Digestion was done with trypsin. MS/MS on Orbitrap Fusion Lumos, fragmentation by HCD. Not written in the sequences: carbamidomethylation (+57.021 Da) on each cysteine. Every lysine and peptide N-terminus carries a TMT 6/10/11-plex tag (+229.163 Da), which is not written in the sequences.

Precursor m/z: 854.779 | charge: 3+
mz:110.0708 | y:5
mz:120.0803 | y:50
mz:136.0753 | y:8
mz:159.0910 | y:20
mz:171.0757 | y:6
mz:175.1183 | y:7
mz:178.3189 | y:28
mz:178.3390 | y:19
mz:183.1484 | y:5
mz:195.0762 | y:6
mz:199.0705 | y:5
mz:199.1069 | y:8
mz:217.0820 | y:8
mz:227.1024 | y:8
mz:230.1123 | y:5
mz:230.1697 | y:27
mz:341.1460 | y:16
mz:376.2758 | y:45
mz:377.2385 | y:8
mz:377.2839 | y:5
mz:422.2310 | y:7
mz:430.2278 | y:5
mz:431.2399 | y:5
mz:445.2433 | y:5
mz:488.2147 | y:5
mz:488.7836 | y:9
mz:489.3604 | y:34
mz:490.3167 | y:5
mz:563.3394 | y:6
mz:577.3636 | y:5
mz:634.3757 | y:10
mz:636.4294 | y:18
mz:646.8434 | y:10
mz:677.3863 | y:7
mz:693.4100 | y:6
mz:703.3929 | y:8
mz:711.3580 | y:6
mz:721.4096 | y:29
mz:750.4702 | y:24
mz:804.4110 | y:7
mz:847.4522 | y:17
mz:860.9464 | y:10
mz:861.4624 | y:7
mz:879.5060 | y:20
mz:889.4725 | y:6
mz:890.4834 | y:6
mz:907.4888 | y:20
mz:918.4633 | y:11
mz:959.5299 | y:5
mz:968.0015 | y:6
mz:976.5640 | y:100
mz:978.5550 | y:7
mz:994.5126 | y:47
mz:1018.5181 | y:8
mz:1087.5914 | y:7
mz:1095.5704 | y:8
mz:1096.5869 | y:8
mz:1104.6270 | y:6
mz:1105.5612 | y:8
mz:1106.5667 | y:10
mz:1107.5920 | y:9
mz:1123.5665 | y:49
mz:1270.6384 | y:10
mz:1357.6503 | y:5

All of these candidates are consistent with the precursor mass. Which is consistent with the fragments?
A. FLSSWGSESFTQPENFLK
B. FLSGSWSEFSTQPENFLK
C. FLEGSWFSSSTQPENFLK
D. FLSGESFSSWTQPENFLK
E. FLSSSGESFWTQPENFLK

B. Number of matched b and y ions: 15 for A, 18 for B, 14 for C, 13 for D and 12 for E.

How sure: very high, 99%
Identified fragments: 976.5640: y6; 120.0803: imm(F); 1123.5665: b8; 994.5126: b7; 376.2758: y1; 489.3604: y2; 721.4096: b5; 230.1697: whole tag; 750.4702: y4; 907.4888: b6; 159.0910: imm(W); 879.5060: y5; 636.4294: y3; 341.1460: PEN internal; 634.3757: b4; 1270.6384: b9; 1106.5667: b8-H2O iso1; 488.7836: y6++; 703.3929: b5-H2O; 217.0820: SE internal; 377.2385: b1; 227.1024: PE internal; 1105.5612: b8-H2O; 199.1069: PE-CO internal; 1095.5704: a8; 1087.5914: y7-NH3; 693.4100: a5; 889.4725: b6-H2O; 1104.6270: y7; 199.0705: SE-H2O internal; 490.3167: b2; 488.2147: PENF internal; 959.5299: y6-NH3; 230.1123: TQ internal; 1357.6503: b10; 577.3636: b3